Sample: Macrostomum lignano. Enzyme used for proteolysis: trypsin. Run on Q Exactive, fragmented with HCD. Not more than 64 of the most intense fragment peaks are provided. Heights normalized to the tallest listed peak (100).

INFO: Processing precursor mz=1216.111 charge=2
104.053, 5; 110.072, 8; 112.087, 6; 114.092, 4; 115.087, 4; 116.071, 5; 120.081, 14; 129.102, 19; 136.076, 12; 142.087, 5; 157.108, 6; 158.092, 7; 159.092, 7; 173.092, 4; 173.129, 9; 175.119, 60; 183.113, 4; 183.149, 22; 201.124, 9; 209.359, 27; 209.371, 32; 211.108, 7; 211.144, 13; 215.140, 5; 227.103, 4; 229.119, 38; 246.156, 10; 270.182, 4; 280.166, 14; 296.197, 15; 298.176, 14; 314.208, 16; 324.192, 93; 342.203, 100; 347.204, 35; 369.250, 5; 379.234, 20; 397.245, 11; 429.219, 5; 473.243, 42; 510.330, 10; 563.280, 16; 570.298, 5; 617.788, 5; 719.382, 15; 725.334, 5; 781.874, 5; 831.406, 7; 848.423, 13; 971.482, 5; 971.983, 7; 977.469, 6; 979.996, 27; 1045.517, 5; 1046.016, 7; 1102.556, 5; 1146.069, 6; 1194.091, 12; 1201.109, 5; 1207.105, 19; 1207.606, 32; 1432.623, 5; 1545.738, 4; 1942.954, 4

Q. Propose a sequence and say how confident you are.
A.
1. (ac)-VSLMPISVLSQGAEEERSETAR (confident)

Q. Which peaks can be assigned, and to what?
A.
175.119	y1
246.156	y2
347.204	y3
563.280	y5
719.382	y6
848.423	y7
977.469	y8
617.788	y11 2+
725.334	y13 2+
781.874	y14 2+
831.406	y15 2+
979.996	y18 2+
1045.517	y19 2+
142.087	b1
229.119	b2
342.203	b3
473.243	b4
570.298	b5
157.108	y1-H2O
158.092	y1-NH3
1432.623	y13-NH3
971.482	y18-NH3 2+
211.108	b2-H2O
324.192	b3-H2O
114.092	a1
201.124	a2
314.208	a3
1207.105	prec-H2O 2+
1207.606	prec-NH3 2+
173.092	internal TA
183.149	internal PI-CO
211.144	internal PI
280.166	internal PIS-H2O
298.176	internal PIS
397.245	internal PISV
429.219	internal SLMP
510.330	internal PISVL
104.053	M immonium
112.087	R-NH3 immonium
971.983	y18-NH3 2+ M+1
1046.016	y19 2+ M+1